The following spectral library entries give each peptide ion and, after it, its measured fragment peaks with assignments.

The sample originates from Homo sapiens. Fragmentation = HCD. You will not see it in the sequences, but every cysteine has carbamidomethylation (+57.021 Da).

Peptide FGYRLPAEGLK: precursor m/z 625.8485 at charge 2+
110.072; 10
120.081; 39 = Imm-F
129.102; 67 = y1-H2O
130.086; 70 = y1-NH3
133.043; 5
136.076; 17 = Imm-Y
143.118; 6
147.113; 100 = y1
159.091; 7
177.102; 4 = a2
205.098; 6 = b2
260.197; 17 = y2
317.218; 45 = y3
355.161; 4 = internal PAEG
389.222; 4
440.182; 5
446.262; 7 = y4
468.246; 5 = internal PAEGL
496.255; 12 = b9^2
507.235; 5 = b4-NH3
524.260; 12 = b4
538.797; 6
609.350; 6 = a5
614.352; 16 = y6
616.840; 8 = parent-H2O^2
617.340; 12 = parent-NH3^2
637.343; 14 = b5
727.435; 6 = y7
777.437; 6 = a7
787.410; 5
805.432; 13 = b7
906.485; 13 = a8
934.478; 44 = b8
963.506; 11 = a9
991.499; 76 = b9
1076.588; 55 = a10
1086.592; 4
1103.619; 4 = y10
1104.583; 40 = b10
1122.600; 8
Match confidence: 99%

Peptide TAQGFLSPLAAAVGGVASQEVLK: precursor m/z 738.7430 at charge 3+
183.149; 6 = internal PL-CO
201.123; 12 = internal LS
211.144; 10 = internal PL
260.197; 11 = y2
316.166; 12
325.187; 11
401.253; 9
407.727; 9
493.768; 25
529.289; 14
542.332; 9
564.808; 11
600.362; 6
616.365; 10 = y5
628.339; 11
688.377; 13
690.367; 10
693.344; 10
693.845; 11
703.403; 24 = y6
705.353; 10 = b7
733.708; 10
733.959; 19
774.438; 51 = y7
803.406; 10
804.403; 14
873.492; 12 = y8
915.489; 14 = b9
930.523; 34 = y9
933.447; 13
986.529; 14 = b10
987.541; 100 = y10
1057.572; 19 = b11
1062.509; 8
1086.619; 21 = y11
1103.533; 9
1128.602; 16 = b12
1176.544; 9
1385.678; 10
1386.683; 14
Match confidence: 99%

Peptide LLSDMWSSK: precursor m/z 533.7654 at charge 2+
102.055; 2
104.053; 6 = Imm-M
110.072; 13
120.081; 16
129.103; 11 = y1-H2O
130.065; 2
130.086; 6 = y1-NH3
136.076; 7
143.118; 12
144.081; 4
147.113; 9 = y1
159.092; 13 = Imm-W
171.113; 3
173.129; 4 = internal LS-CO
175.119; 4
193.542; 4
199.108; 3
199.181; 87 = a2
201.124; 9 = internal LS
225.098; 3
227.176; 22 = b2
233.165; 3
234.145; 8 = y2
304.165; 2
321.177; 20 = y3
334.107; 6 = internal SDM
492.192; 2 = internal MWSS
507.257; 13 = y4
520.186; 4 = internal SDMW
536.250; 2
607.220; 4
638.297; 16 = y5
651.334; 2
736.367; 6
753.320; 9 = y6
822.344; 5 = y7-H2O
840.357; 100 = y7
850.340; 4
935.432; 4 = y8-H2O
953.441; 21 = y8
Match confidence: 99%